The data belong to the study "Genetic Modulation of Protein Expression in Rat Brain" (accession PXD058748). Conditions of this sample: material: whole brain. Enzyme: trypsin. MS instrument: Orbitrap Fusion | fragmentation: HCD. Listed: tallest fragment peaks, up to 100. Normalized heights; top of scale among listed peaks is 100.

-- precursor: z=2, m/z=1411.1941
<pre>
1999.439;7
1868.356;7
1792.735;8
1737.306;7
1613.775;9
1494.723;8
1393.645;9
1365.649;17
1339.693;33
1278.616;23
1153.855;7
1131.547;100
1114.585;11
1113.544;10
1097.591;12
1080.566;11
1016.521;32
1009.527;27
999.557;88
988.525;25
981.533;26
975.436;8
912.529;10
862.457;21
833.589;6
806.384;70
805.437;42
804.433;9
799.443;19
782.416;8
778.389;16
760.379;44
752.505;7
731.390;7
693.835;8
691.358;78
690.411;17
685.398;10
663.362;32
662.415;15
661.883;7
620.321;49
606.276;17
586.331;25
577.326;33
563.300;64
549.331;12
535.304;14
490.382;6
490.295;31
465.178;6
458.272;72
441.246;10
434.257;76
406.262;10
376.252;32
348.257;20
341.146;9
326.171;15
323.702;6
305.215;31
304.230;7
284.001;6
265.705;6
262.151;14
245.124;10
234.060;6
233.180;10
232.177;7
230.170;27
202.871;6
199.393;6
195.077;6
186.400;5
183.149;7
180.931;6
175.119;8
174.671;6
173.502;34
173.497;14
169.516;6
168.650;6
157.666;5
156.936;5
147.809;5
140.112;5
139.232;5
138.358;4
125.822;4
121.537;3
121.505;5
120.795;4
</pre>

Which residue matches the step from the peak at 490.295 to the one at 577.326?
The spacing comes out at 87.031. That corresponds to serine (S), residue mass 87.032.

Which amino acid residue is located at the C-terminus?
Arginine [R].

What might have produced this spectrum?
  (+304.21)-ANSLDGFAQNC(+57.02)PQDSINVQPVSR (almost certain)

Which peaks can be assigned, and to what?
175.12 y1, 245.12 y2-NH3, 262.15 y2, 305.22 cleaved tag, 341.15 internal PQD, 348.26 a1, 376.25 b1, 441.25 y4-NH3, 458.27 y4, 490.30 b2, 549.33 a3, 577.33 b3, 586.33 y5, 662.42 a4, 685.40 y6, 690.41 b4, 782.42 y7-NH3, 799.44 y7, 805.44 b5, 862.46 b6, 912.53 y8, 981.53 a7, 999.56 y9, 1009.53 b7, 1080.57 b8, 1114.59 y10, 1339.69 y12, 1613.78 y14

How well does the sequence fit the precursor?
A theoretical m/z of 1411.1965 puts the error at -1.7 ppm.

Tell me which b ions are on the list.
b1, b2, b3, b4, b5, b6, b7 and b8.